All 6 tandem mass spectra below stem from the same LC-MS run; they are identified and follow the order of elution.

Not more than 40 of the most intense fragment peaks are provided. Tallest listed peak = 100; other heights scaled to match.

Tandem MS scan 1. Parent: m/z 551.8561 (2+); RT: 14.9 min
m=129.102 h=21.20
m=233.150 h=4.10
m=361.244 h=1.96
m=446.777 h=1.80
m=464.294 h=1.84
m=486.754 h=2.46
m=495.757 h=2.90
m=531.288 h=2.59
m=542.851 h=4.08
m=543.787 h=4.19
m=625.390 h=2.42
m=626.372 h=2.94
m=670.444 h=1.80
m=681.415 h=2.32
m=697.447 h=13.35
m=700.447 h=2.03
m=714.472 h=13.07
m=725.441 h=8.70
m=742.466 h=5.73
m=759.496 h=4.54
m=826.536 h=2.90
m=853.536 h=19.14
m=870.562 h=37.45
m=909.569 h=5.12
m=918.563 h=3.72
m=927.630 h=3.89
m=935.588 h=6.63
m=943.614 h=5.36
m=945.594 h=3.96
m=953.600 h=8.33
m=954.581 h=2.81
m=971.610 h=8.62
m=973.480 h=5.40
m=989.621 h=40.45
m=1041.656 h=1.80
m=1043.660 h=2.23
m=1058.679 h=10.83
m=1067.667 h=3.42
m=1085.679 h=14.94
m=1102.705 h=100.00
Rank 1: RRKTTVKTL (0.90)
Peak labels:
m=129.102 h=21.20 n/a
m=233.150 h=4.10 y2
m=361.244 h=1.96 y3
m=446.777 h=1.80 n/a
m=464.294 h=1.84 n/a
m=486.754 h=2.46 n/a
m=495.757 h=2.90 n/a
m=531.288 h=2.59 n/a
m=542.851 h=4.08 precursor-H2O++
m=543.787 h=4.19 n/a
m=625.390 h=2.42 b5-H2O
m=626.372 h=2.94 b5-NH3
m=670.444 h=1.80 n/a
m=681.415 h=2.32 n/a
m=697.447 h=13.35 n/a
m=700.447 h=2.03 n/a
m=714.472 h=13.07 a6
m=725.441 h=8.70 b6-NH3
m=742.466 h=5.73 b6
m=759.496 h=4.54 n/a
m=826.536 h=2.90 n/a
m=853.536 h=19.14 b7-NH3
m=870.562 h=37.45 b7
m=909.569 h=5.12 n/a
m=918.563 h=3.72 n/a
m=927.630 h=3.89 n/a
m=935.588 h=6.63 n/a
m=943.614 h=5.36 a8
m=945.594 h=3.96 n/a
m=953.600 h=8.33 b8-H2O
m=954.581 h=2.81 b8-NH3
m=971.610 h=8.62 b8
m=973.480 h=5.40 n/a
m=989.621 h=40.45 n/a
m=1041.656 h=1.80 n/a
m=1043.660 h=2.23 n/a
m=1058.679 h=10.83 n/a
m=1067.667 h=3.42 n/a
m=1085.679 h=14.94 n/a
m=1102.705 h=100.00 precursor

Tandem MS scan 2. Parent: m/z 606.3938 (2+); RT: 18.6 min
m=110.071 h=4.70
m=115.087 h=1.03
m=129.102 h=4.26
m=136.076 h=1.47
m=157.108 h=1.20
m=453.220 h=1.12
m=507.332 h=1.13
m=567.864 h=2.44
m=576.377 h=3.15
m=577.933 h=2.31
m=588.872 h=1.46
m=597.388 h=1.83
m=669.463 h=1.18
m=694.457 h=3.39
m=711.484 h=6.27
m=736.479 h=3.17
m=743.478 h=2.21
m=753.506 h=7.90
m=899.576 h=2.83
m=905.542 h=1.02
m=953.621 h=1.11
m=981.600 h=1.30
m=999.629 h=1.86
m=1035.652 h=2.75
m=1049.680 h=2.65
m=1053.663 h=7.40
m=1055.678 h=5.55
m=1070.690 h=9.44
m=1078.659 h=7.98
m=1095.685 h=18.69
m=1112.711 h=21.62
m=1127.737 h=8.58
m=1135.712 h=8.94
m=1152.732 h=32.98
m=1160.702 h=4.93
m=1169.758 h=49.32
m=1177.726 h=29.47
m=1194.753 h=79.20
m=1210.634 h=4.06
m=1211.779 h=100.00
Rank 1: RRRKREVLV (0.90)
Peak labels:
m=110.071 h=4.70 n/a
m=115.087 h=1.03 n/a
m=129.102 h=4.26 n/a
m=136.076 h=1.47 n/a
m=157.108 h=1.20 n/a
m=453.220 h=1.12 n/a
m=507.332 h=1.13 n/a
m=567.864 h=2.44 n/a
m=576.377 h=3.15 n/a
m=577.933 h=2.31 n/a
m=588.872 h=1.46 n/a
m=597.388 h=1.83 precursor-H2O++
m=669.463 h=1.18 n/a
m=694.457 h=3.39 n/a
m=711.484 h=6.27 n/a
m=736.479 h=3.17 b5-NH3
m=743.478 h=2.21 y6
m=753.506 h=7.90 b5
m=899.576 h=2.83 y7
m=905.542 h=1.02 n/a
m=953.621 h=1.11 n/a
m=981.600 h=1.30 n/a
m=999.629 h=1.86 n/a
m=1035.652 h=2.75 n/a
m=1049.680 h=2.65 n/a
m=1053.663 h=7.40 n/a
m=1055.678 h=5.55 y8
m=1070.690 h=9.44 n/a
m=1078.659 h=7.98 n/a
m=1095.685 h=18.69 n/a
m=1112.711 h=21.62 n/a
m=1127.737 h=8.58 n/a
m=1135.712 h=8.94 n/a
m=1152.732 h=32.98 n/a
m=1160.702 h=4.93 n/a
m=1169.758 h=49.32 n/a
m=1177.726 h=29.47 n/a
m=1194.753 h=79.20 n/a
m=1210.634 h=4.06 n/a
m=1211.779 h=100.00 precursor

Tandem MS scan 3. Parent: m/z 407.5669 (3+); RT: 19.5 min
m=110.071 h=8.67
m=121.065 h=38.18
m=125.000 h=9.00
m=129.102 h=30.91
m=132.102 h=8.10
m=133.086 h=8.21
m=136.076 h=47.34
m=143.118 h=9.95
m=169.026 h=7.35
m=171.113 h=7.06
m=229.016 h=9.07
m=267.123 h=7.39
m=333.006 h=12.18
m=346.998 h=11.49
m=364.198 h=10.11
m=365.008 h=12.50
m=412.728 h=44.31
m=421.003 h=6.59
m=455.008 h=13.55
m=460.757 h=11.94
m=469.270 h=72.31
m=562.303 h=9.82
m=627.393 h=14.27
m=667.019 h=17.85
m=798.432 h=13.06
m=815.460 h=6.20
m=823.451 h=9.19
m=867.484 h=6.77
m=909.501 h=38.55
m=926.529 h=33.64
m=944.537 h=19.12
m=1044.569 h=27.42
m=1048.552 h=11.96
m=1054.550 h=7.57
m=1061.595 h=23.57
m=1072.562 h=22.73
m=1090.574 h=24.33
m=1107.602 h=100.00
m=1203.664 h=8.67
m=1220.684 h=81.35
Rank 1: RREERAKYL (0.99)
Peak labels:
m=110.071 h=8.67 n/a
m=121.065 h=38.18 n/a
m=125.000 h=9.00 n/a
m=129.102 h=30.91 n/a
m=132.102 h=8.10 y1
m=133.086 h=8.21 n/a
m=136.076 h=47.34 immonium Y
m=143.118 h=9.95 n/a
m=169.026 h=7.35 n/a
m=171.113 h=7.06 n/a
m=229.016 h=9.07 n/a
m=267.123 h=7.39 n/a
m=333.006 h=12.18 n/a
m=346.998 h=11.49 n/a
m=364.198 h=10.11 b5++
m=365.008 h=12.50 n/a
m=412.728 h=44.31 n/a
m=421.003 h=6.59 n/a
m=455.008 h=13.55 n/a
m=460.757 h=11.94 n/a
m=469.270 h=72.31 n/a
m=562.303 h=9.82 n/a
m=627.393 h=14.27 n/a
m=667.019 h=17.85 n/a
m=798.432 h=13.06 b6
m=815.460 h=6.20 n/a
m=823.451 h=9.19 n/a
m=867.484 h=6.77 n/a
m=909.501 h=38.55 b7-NH3
m=926.529 h=33.64 b7
m=944.537 h=19.12 n/a
m=1044.569 h=27.42 n/a
m=1048.552 h=11.96 n/a
m=1054.550 h=7.57 n/a
m=1061.595 h=23.57 n/a
m=1072.562 h=22.73 b8-NH3
m=1090.574 h=24.33 n/a
m=1107.602 h=100.00 n/a
m=1203.664 h=8.67 n/a
m=1220.684 h=81.35 precursor

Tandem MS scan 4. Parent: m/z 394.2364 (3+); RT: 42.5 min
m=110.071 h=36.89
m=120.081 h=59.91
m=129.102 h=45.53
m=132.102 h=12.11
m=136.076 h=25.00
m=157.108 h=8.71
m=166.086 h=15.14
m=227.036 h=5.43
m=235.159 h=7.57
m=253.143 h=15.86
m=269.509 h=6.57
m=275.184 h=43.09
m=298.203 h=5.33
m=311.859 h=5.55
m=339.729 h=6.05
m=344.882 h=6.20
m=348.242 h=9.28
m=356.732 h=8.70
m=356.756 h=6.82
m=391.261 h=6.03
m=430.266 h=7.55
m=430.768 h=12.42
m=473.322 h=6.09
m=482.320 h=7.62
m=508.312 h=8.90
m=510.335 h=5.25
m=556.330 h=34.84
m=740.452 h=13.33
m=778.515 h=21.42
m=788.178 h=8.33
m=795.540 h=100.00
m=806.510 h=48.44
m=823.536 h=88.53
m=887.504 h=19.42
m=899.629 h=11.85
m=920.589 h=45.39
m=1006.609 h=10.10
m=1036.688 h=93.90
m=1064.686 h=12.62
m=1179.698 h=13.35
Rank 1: RRKDLAFKF (0.99)
Peak labels:
m=110.071 h=36.89 n/a
m=120.081 h=59.91 immonium F
m=129.102 h=45.53 n/a
m=132.102 h=12.11 n/a
m=136.076 h=25.00 n/a
m=157.108 h=8.71 b2++
m=166.086 h=15.14 y1
m=227.036 h=5.43 n/a
m=235.159 h=7.57 n/a
m=253.143 h=15.86 n/a
m=269.509 h=6.57 n/a
m=275.184 h=43.09 n/a
m=298.203 h=5.33 n/a
m=311.859 h=5.55 n/a
m=339.729 h=6.05 n/a
m=344.882 h=6.20 n/a
m=348.242 h=9.28 n/a
m=356.732 h=8.70 n/a
m=356.756 h=6.82 n/a
m=391.261 h=6.03 n/a
m=430.266 h=7.55 n/a
m=430.768 h=12.42 n/a
m=473.322 h=6.09 n/a
m=482.320 h=7.62 n/a
m=508.312 h=8.90 b8++
m=510.335 h=5.25 n/a
m=556.330 h=34.84 b4
m=740.452 h=13.33 b6
m=778.515 h=21.42 n/a
m=788.178 h=8.33 n/a
m=795.540 h=100.00 n/a
m=806.510 h=48.44 n/a
m=823.536 h=88.53 n/a
m=887.504 h=19.42 n/a
m=899.629 h=11.85 n/a
m=920.589 h=45.39 n/a
m=1006.609 h=10.10 n/a
m=1036.688 h=93.90 n/a
m=1064.686 h=12.62 n/a
m=1179.698 h=13.35 n/a

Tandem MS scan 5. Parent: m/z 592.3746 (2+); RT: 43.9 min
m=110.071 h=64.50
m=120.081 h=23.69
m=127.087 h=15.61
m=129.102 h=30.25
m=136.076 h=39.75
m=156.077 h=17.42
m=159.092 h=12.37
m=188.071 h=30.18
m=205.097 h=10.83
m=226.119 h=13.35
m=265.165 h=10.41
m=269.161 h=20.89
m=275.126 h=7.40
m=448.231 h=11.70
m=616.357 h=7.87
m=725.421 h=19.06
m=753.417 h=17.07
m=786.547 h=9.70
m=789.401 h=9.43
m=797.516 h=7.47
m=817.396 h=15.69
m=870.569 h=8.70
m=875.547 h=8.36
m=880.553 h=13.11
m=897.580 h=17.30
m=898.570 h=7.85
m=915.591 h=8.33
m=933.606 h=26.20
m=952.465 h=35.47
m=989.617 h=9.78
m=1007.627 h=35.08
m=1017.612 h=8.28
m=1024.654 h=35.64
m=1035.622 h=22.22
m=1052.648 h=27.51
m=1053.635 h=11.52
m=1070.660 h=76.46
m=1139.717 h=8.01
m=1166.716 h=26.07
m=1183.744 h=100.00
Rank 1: RRLKLFTHL (0.90)
Peak labels:
m=110.071 h=64.50 immonium H
m=120.081 h=23.69 immonium F
m=127.087 h=15.61 n/a
m=129.102 h=30.25 n/a
m=136.076 h=39.75 n/a
m=156.077 h=17.42 n/a
m=159.092 h=12.37 n/a
m=188.071 h=30.18 n/a
m=205.097 h=10.83 n/a
m=226.119 h=13.35 n/a
m=265.165 h=10.41 n/a
m=269.161 h=20.89 y2
m=275.126 h=7.40 n/a
m=448.231 h=11.70 n/a
m=616.357 h=7.87 n/a
m=725.421 h=19.06 n/a
m=753.417 h=17.07 n/a
m=786.547 h=9.70 n/a
m=789.401 h=9.43 n/a
m=797.516 h=7.47 b6-NH3
m=817.396 h=15.69 n/a
m=870.569 h=8.70 n/a
m=875.547 h=8.36 n/a
m=880.553 h=13.11 n/a
m=897.580 h=17.30 b7-H2O
m=898.570 h=7.85 b7-NH3
m=915.591 h=8.33 b7
m=933.606 h=26.20 n/a
m=952.465 h=35.47 n/a
m=989.617 h=9.78 n/a
m=1007.627 h=35.08 n/a
m=1017.612 h=8.28 n/a
m=1024.654 h=35.64 a8
m=1035.622 h=22.22 b8-NH3
m=1052.648 h=27.51 b8
m=1053.635 h=11.52 n/a
m=1070.660 h=76.46 n/a
m=1139.717 h=8.01 n/a
m=1166.716 h=26.07 n/a
m=1183.744 h=100.00 precursor

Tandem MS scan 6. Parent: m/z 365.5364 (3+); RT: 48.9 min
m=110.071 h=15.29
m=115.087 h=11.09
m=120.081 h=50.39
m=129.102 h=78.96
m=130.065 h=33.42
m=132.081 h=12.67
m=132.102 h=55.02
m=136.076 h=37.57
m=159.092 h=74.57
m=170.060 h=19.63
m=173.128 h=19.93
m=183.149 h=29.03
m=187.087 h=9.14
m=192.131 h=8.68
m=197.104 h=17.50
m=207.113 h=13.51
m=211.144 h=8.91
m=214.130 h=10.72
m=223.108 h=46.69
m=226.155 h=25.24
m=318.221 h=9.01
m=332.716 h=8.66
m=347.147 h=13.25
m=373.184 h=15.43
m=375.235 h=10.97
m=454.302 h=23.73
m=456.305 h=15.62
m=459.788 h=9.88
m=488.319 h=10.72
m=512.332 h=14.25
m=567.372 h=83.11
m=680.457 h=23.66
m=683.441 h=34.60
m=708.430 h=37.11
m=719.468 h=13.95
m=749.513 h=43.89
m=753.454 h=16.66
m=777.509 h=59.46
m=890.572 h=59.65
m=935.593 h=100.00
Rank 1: TRDFSIRSL (0.90)
Peak labels:
m=110.071 h=15.29 n/a
m=115.087 h=11.09 n/a
m=120.081 h=50.39 immonium F
m=129.102 h=78.96 n/a
m=130.065 h=33.42 n/a
m=132.081 h=12.67 n/a
m=132.102 h=55.02 y1
m=136.076 h=37.57 n/a
m=159.092 h=74.57 n/a
m=170.060 h=19.63 n/a
m=173.128 h=19.93 n/a
m=183.149 h=29.03 n/a
m=187.087 h=9.14 n/a
m=192.131 h=8.68 n/a
m=197.104 h=17.50 n/a
m=207.113 h=13.51 n/a
m=211.144 h=8.91 n/a
m=214.130 h=10.72 n/a
m=223.108 h=46.69 n/a
m=226.155 h=25.24 n/a
m=318.221 h=9.01 n/a
m=332.716 h=8.66 n/a
m=347.147 h=13.25 n/a
m=373.184 h=15.43 b3
m=375.235 h=10.97 y3
m=454.302 h=23.73 n/a
m=456.305 h=15.62 n/a
m=459.788 h=9.88 n/a
m=488.319 h=10.72 y4
m=512.332 h=14.25 n/a
m=567.372 h=83.11 n/a
m=680.457 h=23.66 n/a
m=683.441 h=34.60 n/a
m=708.430 h=37.11 n/a
m=719.468 h=13.95 n/a
m=749.513 h=43.89 n/a
m=753.454 h=16.66 n/a
m=777.509 h=59.46 n/a
m=890.572 h=59.65 n/a
m=935.593 h=100.00 n/a

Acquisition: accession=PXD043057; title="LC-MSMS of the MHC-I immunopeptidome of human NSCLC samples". The sample comes from Homo sapiens. The samples were not digested with a protease. Spectrometer: orbitrap.